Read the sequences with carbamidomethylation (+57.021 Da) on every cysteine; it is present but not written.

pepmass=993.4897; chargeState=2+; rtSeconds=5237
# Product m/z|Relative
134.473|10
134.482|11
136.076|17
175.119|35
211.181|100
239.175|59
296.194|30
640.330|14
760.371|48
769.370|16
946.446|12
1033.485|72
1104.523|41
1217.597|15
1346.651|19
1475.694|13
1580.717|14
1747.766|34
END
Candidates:
1. (+26)-LVGSQEELASWGHEYVR, probability 85%
Modified residues: an acetaldehyde adduct on the N-terminus
Theoretical neutral mass: 1984.9643 Da
Error: +0.3 ppm
Bonds covered: 10 of 16
From protein: 26S proteasome non-ATPase regulatory subunit 2 (PSMD2, Q13200)
Protein positions: 144-160
Protein's organism: Homo sapiens
Measured neutral mass: 1984.965 Da
Labelled peaks: 136.08: imm(Y); 175.12: y1; 211.18: a2; 239.18: b2; 296.19: b3; 640.33: b6; 760.37: y6; 769.37: b7; 946.45: y7; 1033.49: y8; 1104.52: y9; 1217.60: y10; 1346.65: y11; 1475.69: y12

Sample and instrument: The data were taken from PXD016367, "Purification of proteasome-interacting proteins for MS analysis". The sample originates from Homo sapiens. Recorded for this sample: strain: HCT116; material: cells; genotype: PSMD6-EGFP-3xFLAG knock-in (homozygous); treatment: formaldehyde cross-linking 0.2%; extract: anti-FLAG pull-down, FLAG peptide elution. Proteins were cut into peptides with trypsin. The instrument was Q Exactive, and the fragmentation method was HCD.